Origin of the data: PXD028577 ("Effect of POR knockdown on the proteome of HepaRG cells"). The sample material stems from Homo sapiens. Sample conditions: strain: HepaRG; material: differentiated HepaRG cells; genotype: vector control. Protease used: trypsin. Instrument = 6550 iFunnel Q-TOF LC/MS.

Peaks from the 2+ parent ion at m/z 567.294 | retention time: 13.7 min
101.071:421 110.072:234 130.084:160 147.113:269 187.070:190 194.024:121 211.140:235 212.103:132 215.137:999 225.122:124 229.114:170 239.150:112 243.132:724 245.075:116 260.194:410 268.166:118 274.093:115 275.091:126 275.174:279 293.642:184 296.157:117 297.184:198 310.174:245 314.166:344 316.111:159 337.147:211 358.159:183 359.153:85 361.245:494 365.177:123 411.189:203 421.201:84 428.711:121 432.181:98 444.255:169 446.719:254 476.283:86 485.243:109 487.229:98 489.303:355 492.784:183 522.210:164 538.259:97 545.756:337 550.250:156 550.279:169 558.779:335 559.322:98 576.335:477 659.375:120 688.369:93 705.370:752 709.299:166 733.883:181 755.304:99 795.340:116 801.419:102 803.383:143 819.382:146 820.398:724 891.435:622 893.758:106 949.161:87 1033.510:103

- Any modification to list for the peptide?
  The answer is no.

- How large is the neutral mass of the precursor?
  Subtract 1.00728 from the m/z and multiply the result by 2: 1132.573 Da.

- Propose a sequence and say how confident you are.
  ELADESQTLK
Match confidence: 0.90

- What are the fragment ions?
  215.14 a2, 705.37 y6, 243.13 b2, 820.40 y7, 891.44 y8, 361.25 y3, 576.34 y5, 101.07 immonium Q, 260.19 y2, 489.30 y4, 314.17 b3, 558.78 precursor-NH3²⁺, 147.11 y1, 411.19 b4-H2O, 187.07 internal-AD, 130.08 y1-NH3, 316.11 internal-ADE, 803.38 y7-NH3, 225.12 b2-H2O, 296.16 b3-H2O, 245.08 internal-DE, 755.30 b7-H2O

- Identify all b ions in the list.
  b2 and b3.